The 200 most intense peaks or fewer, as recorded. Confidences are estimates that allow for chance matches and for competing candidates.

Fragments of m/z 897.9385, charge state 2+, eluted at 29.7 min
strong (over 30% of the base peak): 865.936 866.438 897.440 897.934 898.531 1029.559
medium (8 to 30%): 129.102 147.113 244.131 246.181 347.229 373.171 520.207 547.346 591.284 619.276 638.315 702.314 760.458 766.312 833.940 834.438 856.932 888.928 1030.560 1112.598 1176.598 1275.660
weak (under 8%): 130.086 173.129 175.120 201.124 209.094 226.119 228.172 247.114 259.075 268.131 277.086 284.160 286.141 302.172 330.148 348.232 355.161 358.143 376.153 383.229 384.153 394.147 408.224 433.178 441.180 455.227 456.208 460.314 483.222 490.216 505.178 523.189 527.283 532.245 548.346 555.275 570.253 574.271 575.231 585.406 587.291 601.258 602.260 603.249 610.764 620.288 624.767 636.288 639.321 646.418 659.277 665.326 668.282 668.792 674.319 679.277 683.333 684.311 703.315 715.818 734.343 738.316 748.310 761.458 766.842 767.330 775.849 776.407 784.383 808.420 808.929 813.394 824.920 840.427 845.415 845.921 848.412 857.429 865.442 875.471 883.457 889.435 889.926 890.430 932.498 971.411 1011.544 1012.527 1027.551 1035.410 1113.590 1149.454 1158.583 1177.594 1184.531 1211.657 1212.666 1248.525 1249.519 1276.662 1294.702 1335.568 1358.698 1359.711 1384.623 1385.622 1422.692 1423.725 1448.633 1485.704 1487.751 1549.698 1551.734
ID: DKEM(+15.99)VM(+15.99)PGDNVSITVK
Reliability: confident, 99%
Modified residues: oxidation on M4 and oxidation on M6
Formula: C74H127N19O28S2
Calculated monoisotopic mass: 1793.8539 Da
Error: +4.7 ppm
Fragment ions:
y1-H2O+ 129.10
y1-NH3+ 130.09
y1+ 147.11
SI-CO internal 173.13
SI internal 201.12
b2-H2O+ 226.12
y2-H2O+ 228.17
b2+ 244.13
y2+ 246.18
M(+15.99)V internal 247.11
EM(+15.99)-H2O internal 259.08
EM(+15.99) internal 277.09
SIT-H2O internal 284.16
SIT internal 302.17
y3+ 347.23
y3+ iso1 348.23
b3-H2O+ 355.16
EM(+15.99)V-H2O internal 358.14
b3+ 373.17
EM(+15.99)V internal 376.15
PGDN internal 384.15
M(+15.99)VM(+15.99) internal 394.15
b4-CH4SO+ 456.21
y4+ 460.31
PGDNV internal 483.22
b4+ 520.21
EM(+15.99)VM(+15.99) internal 523.19
y5+ 547.35
y5+ iso1 548.35
b5-CH4SO+ 555.28
PGDNVS internal 570.25
b10++ 575.23
a5+ 591.28
b5-H2O+ 601.26
b5+ 619.28
b11++ 624.77
y6+ 646.42
b12-H2O++ 659.28
b12++ 668.28
b6-CH4SO+ 702.31
b6-CH4SO+ iso1 703.32
b13-H2O++ 715.82
a6+ 738.32
b6-H2O+ 748.31
y7+ 760.46
y7+ iso1 761.46
b6+ 766.31
b14-NH3++ 766.84
y15-CH4SO++ 808.42
y15-CH4SO++ iso1 808.93
y15++ 840.43
precursor-CH4SO++ 865.94
precursor-CH4SO++ iso1 866.44
precursor-H2O++ 888.93
precursor-H2O++ iso1 889.44
precursor++ 897.93
y9+ 932.50
b9-CH4SO+ 971.41
y10-H2O+ 1011.54
y10-NH3+ 1012.53
y10+ 1029.56
y10+ iso1 1030.56
b9+ 1035.41
y11-CH4SO+ 1112.60
b10+ 1149.45
y11-H2O+ 1158.58
y11+ 1176.60
y11+ iso1 1177.59
b11-CH4SO+ 1184.53
y12-CH4SO+ 1211.66
y12-CH4SO+ iso1 1212.67
b11+ 1248.53
b11+ iso1 1249.52
y12+ 1275.66
y12+ iso1 1276.66
b12+ 1335.57
y13-CH4SO+ 1358.70
y13-CH4SO+ iso1 1359.71
y13+ 1422.69
b13+ 1448.63
y14-CH4SO+ 1487.75
b14+ 1549.70
y14+ 1551.73

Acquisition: In terms of species, the sample is from Burkholderia sp. H5.7(2011). Experimental condition: strain: SRS-46; genome: SAMN08567954; material: cells; treatment: untreated (no uranium); dose: 0 µM uranium; time: 1 day; medium: 4 M medium with 0.04% yeast extract. The protease used was trypsin. For these measurements the instrument was Q Exactive.